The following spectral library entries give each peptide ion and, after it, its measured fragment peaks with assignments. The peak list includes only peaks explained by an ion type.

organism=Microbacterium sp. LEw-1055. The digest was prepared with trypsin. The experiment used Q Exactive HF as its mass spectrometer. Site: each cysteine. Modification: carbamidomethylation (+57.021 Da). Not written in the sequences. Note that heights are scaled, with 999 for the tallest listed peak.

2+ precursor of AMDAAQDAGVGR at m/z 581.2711
104.0529 = 139 immonium M
175.0907 = 999 a2
175.1189 = 193 y1
187.0711 = 206 internal-DA
203.0847 = 248 b2
232.1394 = 192 y2
244.0931 = 171 internal-QD
318.1114 = 812 b3
459.2666 = 706 y5
574.2911 = 228 y6
702.3475 = 250 y7
959.4492 = 182 y10
Probability correct: 0.99

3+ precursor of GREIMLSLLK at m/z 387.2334
84.0813 = 228 immonium K-17
86.0969 = 999 immonium L/I
104.0533 = 356 immonium M
129.1025 = 228 y1-18
130.0863 = 162 y1-17
147.1127 = 219 y1
173.1284 = 253 internal-LS-28
197.1036 = 68 b2-17
201.1229 = 162 internal-LS
214.1290 = 70 b2
260.1959 = 186 y2
315.1761 = 67 a3
343.1701 = 174 b3
428.2597 = 186 a4
456.2542 = 286 b4
460.3123 = 81 y4
559.3010 = 85 a5
587.2922 = 154 b5
Probability correct: 0.99

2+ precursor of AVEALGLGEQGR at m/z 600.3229
86.0969 = 224 immonium L/I
102.0552 = 75 immonium E
143.1177 = 999 a2
171.1129 = 738 b2
173.0916 = 47 internal-EA-28
175.1188 = 78 y1
183.0765 = 59 internal-EA-18
201.0871 = 171 internal-EA
229.1166 = 47 internal-VE
232.1397 = 48 y2
300.1547 = 340 b3
353.1827 = 42 b4-18
360.1995 = 192 y3
371.1915 = 232 b4
546.2623 = 355 y5
659.3447 = 131 y6
716.3713 = 808 y7
829.4559 = 257 y8
900.4836 = 202 y9
1029.5276 = 133 y10
Probability correct: 0.99